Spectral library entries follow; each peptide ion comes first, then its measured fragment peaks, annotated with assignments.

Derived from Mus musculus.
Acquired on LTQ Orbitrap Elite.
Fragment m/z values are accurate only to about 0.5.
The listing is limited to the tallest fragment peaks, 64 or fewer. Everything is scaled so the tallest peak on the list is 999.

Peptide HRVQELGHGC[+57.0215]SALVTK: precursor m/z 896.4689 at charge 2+
(521.43, 69) "b4"
(542.30, 88)
(543.29, 101)
(618.60, 85) "y6"
(622.20, 73)
(644.29, 85)
(649.53, 85)
(650.54, 214) "b5"
(657.84, 199)
(658.56, 65)
(666.49, 64)
(667.38, 395)
(676.10, 68)
(678.62, 116)
(709.51, 176)
(710.22, 62)
(714.61, 162)
(723.83, 850) "b13++"
(743.22, 60)
(745.29, 73)
(749.89, 58)
(759.21, 344)
(762.62, 91)
(764.15, 664)
(772.05, 119)
(772.65, 84)
(773.31, 999) "b14++"
(774.37, 71)
(778.46, 58) "y7"
(802.11, 66)
(806.16, 60)
(814.60, 397)
(820.48, 201) "b7"
(822.45, 146)
(823.69, 456) "b15++"
(828.61, 74)
(832.42, 272)
(833.34, 167)
(835.66, 150) "y8"
(843.31, 94)
(844.11, 107)
(851.53, 72)
(865.74, 57)
(874.43, 94)
(875.20, 98)
(877.61, 59)
(878.63, 173)
(879.31, 362)
(880.16, 74)
(886.78, 65)
(887.59, 232) "parent-H2O++"
(957.52, 208) "b8"
(958.79, 81)
(973.17, 105)
(1030.10, 89)
(1083.13, 68)
(1124.71, 61) "y11-H2O"
(1142.97, 56)
(1243.71, 58) "b11-H2O"
(1332.87, 59) "b12"
(1445.93, 135) "b13"
(1498.99, 72) "y14"
(1500.06, 87)
(1545.97, 69)
Match confidence: very high, 99%

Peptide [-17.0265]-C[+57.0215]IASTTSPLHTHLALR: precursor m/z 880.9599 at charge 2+
(328.28, 88) "b3"
(359.18, 92) "y3"
(397.14, 55) "b4-H2O"
(415.11, 54) "b4"
(472.32, 102) "y4"
(480.21, 52)
(498.32, 175) "b5-H2O"
(520.63, 52)
(529.34, 193) "y9++"
(530.13, 72)
(555.41, 71)
(564.35, 51)
(573.12, 94) "y10++"
(581.24, 162)
(599.19, 126) "b6-H2O"
(605.61, 62)
(609.41, 227) "y5"
(610.55, 71) "y5 iso1"
(614.18, 53)
(623.41, 80) "y11++"
(674.51, 61)
(686.40, 88) "b7-H2O"
(687.53, 70)
(699.60, 94)
(709.29, 75)
(710.54, 453) "y6"
(711.76, 109)
(717.89, 147)
(753.46, 64)
(830.46, 116) "y7-NH3"
(841.12, 79)
(845.87, 332)
(847.53, 385) "y7"
(848.63, 75) "y7 iso1"
(850.31, 239)
(853.98, 111)
(854.93, 95)
(858.62, 72)
(859.36, 131)
(863.22, 999)
(872.00, 452) "parent-H2O++"
(872.64, 251)
(960.65, 66) "y8"
(961.78, 65)
(1033.74, 59)
(1039.66, 73) "y9-H2O"
(1051.60, 161) "b10"
(1052.75, 54) "b10 iso1"
(1057.78, 857) "y9"
(1058.75, 368) "y9 iso1"
(1087.79, 51)
(1088.69, 119)
(1126.89, 54)
(1144.72, 324) "y10"
(1145.75, 206) "y10 iso1"
(1152.82, 88)
(1235.76, 94)
(1245.75, 221) "y11"
(1246.81, 124) "y11 iso1"
(1289.97, 60)
(1402.74, 97) "b13"
(1473.78, 103) "b14"
(1586.88, 103) "b15"
(1588.10, 135)
Match confidence: very high, 99%